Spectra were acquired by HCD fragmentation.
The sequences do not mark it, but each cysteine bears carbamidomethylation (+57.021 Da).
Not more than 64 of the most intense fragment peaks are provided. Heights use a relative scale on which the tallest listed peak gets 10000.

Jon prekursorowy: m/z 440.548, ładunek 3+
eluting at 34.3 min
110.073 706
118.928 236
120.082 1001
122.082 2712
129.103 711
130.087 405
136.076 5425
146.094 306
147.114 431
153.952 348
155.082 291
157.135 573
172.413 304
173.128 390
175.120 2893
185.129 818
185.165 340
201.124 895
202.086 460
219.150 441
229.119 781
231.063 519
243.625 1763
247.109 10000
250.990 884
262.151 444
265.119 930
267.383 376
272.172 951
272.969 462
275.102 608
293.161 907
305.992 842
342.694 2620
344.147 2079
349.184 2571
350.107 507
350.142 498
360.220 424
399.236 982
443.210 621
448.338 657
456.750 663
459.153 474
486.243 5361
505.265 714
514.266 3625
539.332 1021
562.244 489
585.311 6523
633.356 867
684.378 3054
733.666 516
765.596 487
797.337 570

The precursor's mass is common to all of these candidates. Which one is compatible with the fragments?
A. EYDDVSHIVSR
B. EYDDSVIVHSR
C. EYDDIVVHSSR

Result: C, EYDDIVVHSSR. Matched fragment ions of the b and y series: 5 for A, 5 for B and 12 for C.

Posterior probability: 99%
Peak annotations: {"immonium H": 110.073, "immonium Y": 136.076, "y1": 175.120, "internal DI-CO": 201.124, "internal DI": 229.119, "internal DD": 231.063, "y4 2+": 243.625, "y2": 262.151, "a2": 265.119, "b2-H2O": 275.102, "y5 2+": 293.161, "y6 2+": 342.694, "internal DDI": 344.147, "y3": 349.184, "y7 2+": 399.236, "y8 2+": 456.750, "y4": 486.243, "y9 2+": 514.266, "y5": 585.311, "y6": 684.378}